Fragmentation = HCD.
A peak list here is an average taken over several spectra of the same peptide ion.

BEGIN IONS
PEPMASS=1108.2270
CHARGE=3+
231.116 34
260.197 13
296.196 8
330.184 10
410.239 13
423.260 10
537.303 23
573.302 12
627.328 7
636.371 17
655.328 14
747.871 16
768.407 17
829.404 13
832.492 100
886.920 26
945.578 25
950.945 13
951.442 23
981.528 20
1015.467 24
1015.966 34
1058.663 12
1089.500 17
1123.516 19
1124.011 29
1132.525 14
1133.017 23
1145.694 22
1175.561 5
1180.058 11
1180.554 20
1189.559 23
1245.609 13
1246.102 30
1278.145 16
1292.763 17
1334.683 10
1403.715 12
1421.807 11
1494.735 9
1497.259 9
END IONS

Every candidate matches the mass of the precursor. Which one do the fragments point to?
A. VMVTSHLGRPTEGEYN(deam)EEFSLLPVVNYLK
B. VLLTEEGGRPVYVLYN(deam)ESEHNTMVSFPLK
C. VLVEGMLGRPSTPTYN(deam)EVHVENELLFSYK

A = VMVTSHLGRPTEGEYN(deam)EEFSLLPVVNYLK.

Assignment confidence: 0.99
Fragment ions: 231.116: b2, 260.197: y2, 296.196: int. PVV, 330.184: b3, 410.239: int. PVVN, 423.260: y3, 537.303: y4, 573.302: int. PVVNY, 627.328: a6, 636.371: y5, 655.328: b6, 747.871: b14++, 768.407: b7, 829.404: b15++, 832.492: y7, 886.920: b16++, 945.578: y8, 951.442: b17++, 981.528: b9, 1015.966: b18++, 1058.663: y9, 1089.500: b19++, 1124.011: b20-H2O++, 1133.017: b20++, 1145.694: y10, 1180.554: b21-H2O++, 1189.559: b21++, 1246.102: b22++, 1278.145: y22++, 1292.763: y11, 1334.683: y23++, 1421.807: y12, 1494.735: b14, 1497.259: y26++